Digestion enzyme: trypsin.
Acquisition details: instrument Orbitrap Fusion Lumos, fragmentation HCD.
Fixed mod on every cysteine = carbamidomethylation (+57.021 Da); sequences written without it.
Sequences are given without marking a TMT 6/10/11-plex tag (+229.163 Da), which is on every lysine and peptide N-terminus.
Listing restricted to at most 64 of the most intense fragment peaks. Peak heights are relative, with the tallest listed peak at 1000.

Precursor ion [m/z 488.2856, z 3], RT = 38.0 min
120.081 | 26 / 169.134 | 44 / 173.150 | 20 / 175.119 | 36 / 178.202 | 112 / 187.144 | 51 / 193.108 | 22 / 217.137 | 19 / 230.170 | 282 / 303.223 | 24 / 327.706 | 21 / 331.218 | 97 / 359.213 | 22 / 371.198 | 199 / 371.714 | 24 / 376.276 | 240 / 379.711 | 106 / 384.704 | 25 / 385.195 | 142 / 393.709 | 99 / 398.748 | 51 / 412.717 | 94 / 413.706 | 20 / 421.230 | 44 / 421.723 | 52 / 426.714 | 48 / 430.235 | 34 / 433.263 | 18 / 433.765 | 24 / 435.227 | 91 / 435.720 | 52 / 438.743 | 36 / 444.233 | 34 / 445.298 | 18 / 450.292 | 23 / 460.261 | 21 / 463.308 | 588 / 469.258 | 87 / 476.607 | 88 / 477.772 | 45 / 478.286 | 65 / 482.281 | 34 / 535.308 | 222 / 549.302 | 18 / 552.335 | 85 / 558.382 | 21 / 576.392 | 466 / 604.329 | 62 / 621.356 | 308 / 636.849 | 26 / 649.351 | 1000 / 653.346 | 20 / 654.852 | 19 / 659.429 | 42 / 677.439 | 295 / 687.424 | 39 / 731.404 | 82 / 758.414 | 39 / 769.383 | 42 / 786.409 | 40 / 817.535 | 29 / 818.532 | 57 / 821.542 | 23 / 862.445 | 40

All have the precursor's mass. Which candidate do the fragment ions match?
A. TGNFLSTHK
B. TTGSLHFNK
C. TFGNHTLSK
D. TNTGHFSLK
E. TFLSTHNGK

C
b and y ions with a match: 3 for A, 2 for B, 11 for C, 4 for D and 3 for E.

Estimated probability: 99%
Annotated peaks: 120.08 immonium F | 230.17 intact tag | 303.22 a1 | 331.22 b1 | 376.28 y1 | 384.70 b5-H2O++ | 385.20 b5-NH3++ | 393.71 b5++ | 398.75 y5-H2O++ | 435.23 b6-H2O++ | 435.72 b6-NH3++ | 444.23 b6++ | 445.30 y2-H2O | 450.29 a2 | 463.31 y2 | 478.29 b2 | 482.28 parent-H2O+++ | 535.31 b3 | 558.38 y3-H2O | 576.39 y3 | 621.36 a4 | 649.35 b4 | 659.43 y4-H2O | 677.44 y4 | 758.41 a5 | 769.38 b5-NH3 | 786.41 b5